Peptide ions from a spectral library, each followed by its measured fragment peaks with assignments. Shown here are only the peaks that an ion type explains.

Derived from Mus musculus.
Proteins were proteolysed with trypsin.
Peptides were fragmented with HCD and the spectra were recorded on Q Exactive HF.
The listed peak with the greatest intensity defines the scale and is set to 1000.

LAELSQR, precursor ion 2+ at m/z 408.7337
(157.13 725) [a(2)]
(158.09 231) [y(1)-NH3]
(173.09 84) [internal AE-CO]
(175.12 1000) [y(1)]
(185.13 421) [b(2)]
(201.09 100) [internal AE]
(201.12 62) [internal LS]
(216.10 110) [internal SQ]
(286.15 134) [y(2)-NH3]
(303.18 84) [y(2)]
(314.17 120) [b(3)]
(373.18 150) [y(3)-NH3]
(390.21 435) [y(3)]
(503.29 668) [y(4)]
(614.33 194) [y(5)-H2O]
(632.34 905) [y(5)]
(703.37 794) [y(6)]
Confidence: confident